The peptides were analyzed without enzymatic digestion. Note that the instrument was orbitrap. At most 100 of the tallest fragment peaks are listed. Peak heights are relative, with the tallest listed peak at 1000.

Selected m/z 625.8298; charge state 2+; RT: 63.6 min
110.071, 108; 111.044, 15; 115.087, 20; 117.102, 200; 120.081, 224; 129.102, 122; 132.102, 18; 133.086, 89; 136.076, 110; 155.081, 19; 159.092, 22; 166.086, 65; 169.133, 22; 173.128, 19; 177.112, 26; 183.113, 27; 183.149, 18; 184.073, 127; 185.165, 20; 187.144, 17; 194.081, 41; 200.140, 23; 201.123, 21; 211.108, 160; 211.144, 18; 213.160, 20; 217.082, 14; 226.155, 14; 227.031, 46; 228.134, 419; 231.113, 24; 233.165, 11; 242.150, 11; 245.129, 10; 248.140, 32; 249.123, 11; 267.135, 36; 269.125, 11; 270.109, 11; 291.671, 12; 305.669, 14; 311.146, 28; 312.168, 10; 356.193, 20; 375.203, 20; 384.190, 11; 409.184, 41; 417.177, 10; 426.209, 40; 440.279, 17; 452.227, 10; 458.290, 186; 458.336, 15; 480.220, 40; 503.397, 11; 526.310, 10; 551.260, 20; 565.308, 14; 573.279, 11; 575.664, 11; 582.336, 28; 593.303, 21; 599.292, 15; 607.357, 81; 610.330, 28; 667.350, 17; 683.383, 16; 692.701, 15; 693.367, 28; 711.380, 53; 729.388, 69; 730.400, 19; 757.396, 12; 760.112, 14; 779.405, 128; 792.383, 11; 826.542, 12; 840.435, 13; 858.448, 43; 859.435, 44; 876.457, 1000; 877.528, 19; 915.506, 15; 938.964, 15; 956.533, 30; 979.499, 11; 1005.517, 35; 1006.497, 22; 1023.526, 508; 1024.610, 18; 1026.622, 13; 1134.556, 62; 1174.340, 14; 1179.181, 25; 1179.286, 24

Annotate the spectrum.
166.086 (y1), 267.135 (y2), 607.357 (y5), 779.405 (y7), 876.457 (y8), 1023.526 (y9), 228.134 (b2), 375.203 (b3), 249.123 (y2-H2O), 858.448 (y8-H2O), 859.435 (y8-NH3), 1005.517 (y9-H2O), 1006.497 (y9-NH3), 1134.556 (y10-NH3), 211.108 (b2-NH3), 200.140 (a2), 155.081 (internal-PG), 245.129 (internal-FP), 270.109 (internal-PGD), 417.177 (internal-FPGD), 426.209 (internal-PGDR), 610.330 (internal-PGDRAL), 120.081 (F immonium)

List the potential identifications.
VQFPGDRALTF
Chance of being right: 99%

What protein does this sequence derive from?
Protein capicua homolog (CIC, Q96RK0), residues 232 to 242.

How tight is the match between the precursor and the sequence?
The mass error is -0.4 ppm, as the calculated m/z is 625.8300.

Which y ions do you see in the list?
y1, y2, y5, y7, y8 and y9.

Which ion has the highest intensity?
The identity of the m/z 876.457 peak is y8: the last 8 residues (PGDRALTF), charge 1+.